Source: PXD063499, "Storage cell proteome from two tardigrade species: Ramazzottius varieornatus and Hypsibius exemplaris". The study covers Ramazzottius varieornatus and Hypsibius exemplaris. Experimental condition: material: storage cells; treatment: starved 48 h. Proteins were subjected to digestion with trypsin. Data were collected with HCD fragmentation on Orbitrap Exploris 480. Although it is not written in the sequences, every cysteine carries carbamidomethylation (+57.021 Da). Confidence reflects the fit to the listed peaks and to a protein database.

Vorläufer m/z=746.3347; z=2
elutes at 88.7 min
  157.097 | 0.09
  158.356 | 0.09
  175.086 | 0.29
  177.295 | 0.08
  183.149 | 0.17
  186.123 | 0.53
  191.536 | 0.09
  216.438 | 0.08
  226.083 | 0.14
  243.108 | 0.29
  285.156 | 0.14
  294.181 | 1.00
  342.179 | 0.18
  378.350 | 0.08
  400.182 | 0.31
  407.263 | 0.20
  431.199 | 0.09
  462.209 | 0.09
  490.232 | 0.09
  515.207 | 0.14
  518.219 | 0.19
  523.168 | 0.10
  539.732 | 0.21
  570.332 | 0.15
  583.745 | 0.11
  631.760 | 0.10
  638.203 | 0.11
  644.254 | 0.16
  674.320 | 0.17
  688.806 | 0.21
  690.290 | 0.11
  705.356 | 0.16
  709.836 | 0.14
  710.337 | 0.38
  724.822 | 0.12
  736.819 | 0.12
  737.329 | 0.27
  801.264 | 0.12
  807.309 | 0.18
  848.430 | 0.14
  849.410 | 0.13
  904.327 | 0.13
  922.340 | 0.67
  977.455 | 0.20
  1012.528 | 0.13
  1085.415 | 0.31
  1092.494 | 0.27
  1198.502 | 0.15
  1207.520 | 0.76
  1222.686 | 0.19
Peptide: (ac)-GGKDDEYDYLFK
Certainty: 0.99
Alternative assignments: none found
Mods: acetylation on the N-terminus; Formula: C68H94N14O24; Calculated monoisotopic mass: 1490.6565 Da; Mass error: -1.1 ppm; Explained intensity: 56%; Bond coverage: 8 of 11; Stretches of unproven order: G1-K3, F11-K12
Fragment assignments:
  157.097 | 0.09 (none)
  158.356 | 0.09 (none)
  175.086 | 0.29 (none)
  177.295 | 0.08 (none)
  183.149 | 0.17 (none)
  186.123 | 0.53 (internal GK)
  191.536 | 0.09 (none)
  216.438 | 0.08 (none)
  226.083 | 0.14 (none)
  243.108 | 0.29 (none)
  285.156 | 0.14 (b(3))
  294.181 | 1.00 (y(2))
  342.179 | 0.18 (none)
  378.350 | 0.08 (none)
  400.182 | 0.31 (b(4))
  407.263 | 0.20 (y(3))
  431.199 | 0.09 (none)
  462.209 | 0.09 (none)
  490.232 | 0.09 (none)
  515.207 | 0.14 (b(5))
  518.219 | 0.19 (none)
  523.168 | 0.10 (internal DDEY)
  539.732 | 0.21 (none)
  570.332 | 0.15 (y(4))
  583.745 | 0.11 (none)
  631.760 | 0.10 (none)
  638.203 | 0.11 (none)
  644.254 | 0.16 (b(6))
  674.320 | 0.17 (none)
  688.806 | 0.21 (none)
  690.290 | 0.11 (none)
  705.356 | 0.16 (none)
  709.836 | 0.14 (none)
  710.337 | 0.38 (none)
  724.822 | 0.12 (none)
  736.819 | 0.12 (none)
  737.329 | 0.27 (precursor-18^2)
  801.264 | 0.12 (none)
  807.309 | 0.18 (b(7))
  848.430 | 0.14 (y(6))
  849.410 | 0.13 (none)
  904.327 | 0.13 (b(8)-18)
  922.340 | 0.67 (b(8))
  977.455 | 0.20 (y(7))
  1012.528 | 0.13 (none)
  1085.415 | 0.31 (b(9))
  1092.494 | 0.27 (y(8))
  1198.502 | 0.15 (b(10))
  1207.520 | 0.76 (y(9))
  1222.686 | 0.19 (none)